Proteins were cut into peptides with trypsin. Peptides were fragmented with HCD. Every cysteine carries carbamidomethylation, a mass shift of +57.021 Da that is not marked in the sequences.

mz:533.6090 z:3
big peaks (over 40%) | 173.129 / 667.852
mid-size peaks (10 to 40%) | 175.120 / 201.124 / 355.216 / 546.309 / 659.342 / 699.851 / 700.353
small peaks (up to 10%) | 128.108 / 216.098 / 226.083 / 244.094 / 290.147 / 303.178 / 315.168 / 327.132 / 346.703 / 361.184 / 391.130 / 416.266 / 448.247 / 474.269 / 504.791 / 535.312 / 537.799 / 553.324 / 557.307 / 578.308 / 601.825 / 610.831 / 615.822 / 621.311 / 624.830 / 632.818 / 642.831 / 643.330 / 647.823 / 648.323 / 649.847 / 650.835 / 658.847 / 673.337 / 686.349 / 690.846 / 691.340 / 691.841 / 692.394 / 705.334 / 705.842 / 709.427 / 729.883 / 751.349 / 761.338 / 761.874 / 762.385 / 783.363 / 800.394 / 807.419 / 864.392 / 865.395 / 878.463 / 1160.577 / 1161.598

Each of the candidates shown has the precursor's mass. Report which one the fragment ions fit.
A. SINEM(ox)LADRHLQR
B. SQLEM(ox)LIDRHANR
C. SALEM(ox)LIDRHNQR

A, i.e. SINEM(ox)LADRHLQR.

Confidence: high, 99%
Labelled peaks: 173.13 [a2+], 175.12 [y1+], 201.12 [b2+], 216.10 [internal-NE-CO], 226.08 [internal-NE-H2O], 244.09 [internal-NE], 303.18 [y2+], 315.17 [b3+], 346.70 [y5-NH3++], 355.22 [y5++], 391.13 [internal-NEM(ox)], 416.27 [y3+], 448.25 [y7++], 504.79 [y8++], 535.31 [y4-H2O+], 546.31 [y9-CH4SO++], 553.32 [y4+], 578.31 [y9++], 610.83 [y10-CH4SO++], 642.83 [y10++], 643.33 [y10++ iso1], 667.85 [y11-CH4SO++], 690.85 [y11-H2O++], 691.34 [y11-NH3++], 691.84 [y11-NH3++ iso1], 692.39 [y5-NH3+], 699.85 [y11++], 700.35 [y11++ iso1], 709.43 [y5+], 807.42 [y6-NH3+], 878.46 [y7-NH3+]